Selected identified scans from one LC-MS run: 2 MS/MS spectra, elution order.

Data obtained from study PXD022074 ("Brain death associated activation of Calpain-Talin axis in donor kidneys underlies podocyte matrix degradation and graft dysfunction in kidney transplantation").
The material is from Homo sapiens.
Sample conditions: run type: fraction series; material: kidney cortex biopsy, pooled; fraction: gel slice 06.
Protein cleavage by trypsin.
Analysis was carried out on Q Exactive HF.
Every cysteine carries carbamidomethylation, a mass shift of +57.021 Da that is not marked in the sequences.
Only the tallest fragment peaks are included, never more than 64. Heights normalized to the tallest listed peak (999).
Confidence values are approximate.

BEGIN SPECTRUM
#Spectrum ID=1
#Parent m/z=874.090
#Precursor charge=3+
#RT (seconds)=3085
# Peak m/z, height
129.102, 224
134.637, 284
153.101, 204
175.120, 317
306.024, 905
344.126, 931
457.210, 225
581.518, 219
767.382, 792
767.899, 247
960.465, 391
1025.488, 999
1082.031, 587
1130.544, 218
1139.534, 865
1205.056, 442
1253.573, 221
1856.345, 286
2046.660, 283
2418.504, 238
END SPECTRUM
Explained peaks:
ion	m/z
y1	175.120
int. PMD	344.126
b4	457.210
y13(2+)	767.382
y17(2+)	1025.488
y18(2+)	1082.031
y19-H2O(2+)	1130.544
y19(2+)	1139.534
y20(2+)	1205.056
y21(2+)	1253.573
Sequence: IPMDIMEQQPFLSDSKPSDRER selected as M+1
Chance of being right: 0.90
Formula: C111H179N31O38S2 | Share of listed intensity explained: 63% | Source protein: Electrogenic sodium bicarbonate cotransporter 1 (SLC4A4, Q9Y6R1)

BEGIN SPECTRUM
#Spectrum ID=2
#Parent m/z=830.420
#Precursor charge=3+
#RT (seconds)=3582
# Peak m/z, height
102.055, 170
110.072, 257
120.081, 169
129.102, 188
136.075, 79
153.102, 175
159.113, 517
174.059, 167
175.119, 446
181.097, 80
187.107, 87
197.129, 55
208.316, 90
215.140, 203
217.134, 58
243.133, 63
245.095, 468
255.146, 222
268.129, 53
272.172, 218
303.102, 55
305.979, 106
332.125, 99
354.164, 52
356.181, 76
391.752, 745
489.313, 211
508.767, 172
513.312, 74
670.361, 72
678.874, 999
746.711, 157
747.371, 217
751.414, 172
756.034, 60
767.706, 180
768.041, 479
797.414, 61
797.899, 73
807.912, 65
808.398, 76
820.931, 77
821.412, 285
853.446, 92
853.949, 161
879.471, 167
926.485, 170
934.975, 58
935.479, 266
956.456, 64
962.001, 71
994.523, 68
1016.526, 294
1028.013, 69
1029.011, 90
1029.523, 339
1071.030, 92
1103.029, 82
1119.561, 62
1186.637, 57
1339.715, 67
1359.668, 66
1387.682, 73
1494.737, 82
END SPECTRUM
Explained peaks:
ion	m/z
immonium H	110.072
immonium F	120.081
immonium Y	136.075
a2	159.113
y1	175.119
b2	187.107
int. PM[Oxidation]S	332.125
y4	489.313
y8(2+)	508.767
y12(2+)	747.371
y6	751.414
y19(3+)	767.706
y19(3+) M+1	768.041
y14(2+)	853.446
y14(2+) M+1	853.949
y7	879.471
y15(2+)	934.975
y15(2+) M+1	935.479
y8	1016.526
y17(2+)	1029.011
y10	1186.637
Sequence: SVPM[Oxidation]STYLVCFAVHQFDSVKR selected as M+2
Chance of being right: 0.85
Could also be: SVP[Oxidation]MSTYLVCFAVHQFDSVKR selected as M+2 - 0.10
The fragments leave the site open.
Formula: C111H171N29O32S2 | Share of listed intensity explained: 39% | Source protein: Glutamyl aminopeptidase (ENPEP, Q07075)